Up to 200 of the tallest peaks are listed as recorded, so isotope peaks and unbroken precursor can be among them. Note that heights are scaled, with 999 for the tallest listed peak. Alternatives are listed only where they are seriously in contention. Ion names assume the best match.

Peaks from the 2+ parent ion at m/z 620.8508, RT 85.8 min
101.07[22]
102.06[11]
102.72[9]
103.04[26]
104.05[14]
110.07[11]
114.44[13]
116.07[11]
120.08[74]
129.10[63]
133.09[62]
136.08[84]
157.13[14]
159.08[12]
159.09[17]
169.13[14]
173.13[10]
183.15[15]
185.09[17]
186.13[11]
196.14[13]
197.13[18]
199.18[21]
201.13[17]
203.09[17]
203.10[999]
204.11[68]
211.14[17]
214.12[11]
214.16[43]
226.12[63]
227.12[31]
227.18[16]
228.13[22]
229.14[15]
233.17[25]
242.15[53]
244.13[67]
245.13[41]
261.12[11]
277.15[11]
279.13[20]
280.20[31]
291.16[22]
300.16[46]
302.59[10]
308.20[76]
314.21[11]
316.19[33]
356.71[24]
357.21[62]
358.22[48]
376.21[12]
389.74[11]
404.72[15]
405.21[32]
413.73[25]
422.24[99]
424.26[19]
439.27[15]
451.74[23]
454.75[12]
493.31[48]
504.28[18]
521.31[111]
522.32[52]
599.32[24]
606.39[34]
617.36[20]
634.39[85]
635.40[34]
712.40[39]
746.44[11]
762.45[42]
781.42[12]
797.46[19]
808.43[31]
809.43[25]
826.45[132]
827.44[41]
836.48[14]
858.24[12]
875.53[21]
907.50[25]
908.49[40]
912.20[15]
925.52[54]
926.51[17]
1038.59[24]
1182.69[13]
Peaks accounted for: 203.10: y2 | 826.45: b7 | 521.31: internal PPINV | 422.24: internal PPIN | 634.39: internal PPINVL | 136.08: immonium Y | 308.20: internal PPI | 204.11: y2 isotope | 925.52: b8 | 242.15: b2 | 522.32: internal PPINV isotope | 214.16: a2 | 827.44: b7 isotope | 908.49: b8-NH3 | 712.40: b6 | 635.40: internal PPINVL isotope | 316.19: y3 | 405.21: b3 | 808.43: b7-H2O | 907.50: b8-H2O | 809.43: b7-H2O isotope | 599.32: b5 | 1038.59: b9 | 101.07: a1 | 228.13: internal IN | 424.26: internal PINV | 211.14: internal PI | 185.09: y2-H2O | 183.15: internal PI-CO | 836.48: y8 | 186.13: internal NV-CO | 214.12: internal NV | 277.15: internal IY | 261.12: internal YP
Rank 1: QIYPPINVLPS, firm
PTMs: none | Monoisotopic mass: 1239.6863 Da | Matched intensity: 63% | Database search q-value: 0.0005 | Cleavage: one end was not made by the enzyme

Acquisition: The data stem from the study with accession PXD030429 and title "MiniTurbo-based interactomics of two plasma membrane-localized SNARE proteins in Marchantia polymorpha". The biological source of the sample is Marchantia polymorpha. The enzyme used for digestion was trypsin. MS2 spectra: HCD, acquired on Q Exactive.